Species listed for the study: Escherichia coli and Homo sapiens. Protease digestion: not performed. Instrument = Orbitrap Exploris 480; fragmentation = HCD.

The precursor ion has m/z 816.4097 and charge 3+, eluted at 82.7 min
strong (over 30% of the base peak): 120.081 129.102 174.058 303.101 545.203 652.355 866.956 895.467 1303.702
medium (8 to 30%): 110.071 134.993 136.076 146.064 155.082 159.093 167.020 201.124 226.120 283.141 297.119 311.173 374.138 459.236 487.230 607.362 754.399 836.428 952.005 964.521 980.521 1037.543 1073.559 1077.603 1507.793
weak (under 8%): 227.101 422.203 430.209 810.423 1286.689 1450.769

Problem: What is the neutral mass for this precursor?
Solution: In daltons, 2446.207, from (m/z − 1.00728) × 3.

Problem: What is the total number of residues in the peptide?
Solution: Residue count: 22.

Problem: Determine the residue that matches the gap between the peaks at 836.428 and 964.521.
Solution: The peaks are 128.093 apart, matching lysine (K) with residue mass 128.095.

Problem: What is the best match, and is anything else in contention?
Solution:
  (ac)-MEANGLGPQGFPELKNDTFLRA (0.99)

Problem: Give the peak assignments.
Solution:
y5+ 607.362
y7+ 836.428
y8+ 964.521
y9+ 1077.603
y11+ 1303.702
y11++ 652.355
y12+ 1450.769
y13+ 1507.793
y13++ 754.399
y15++ 866.956
y16++ 895.467
y17++ 952.005
y18++ 980.521
y19++ 1037.543
b1+ 174.058
b2+ 303.101
b3+ 374.138
b5+ 545.203
a1+ 146.064
internal GP 155.082
internal PQ 226.120
internal PE 227.101
internal GPQ 283.141
internal PQGF 430.209
Imm-F 120.081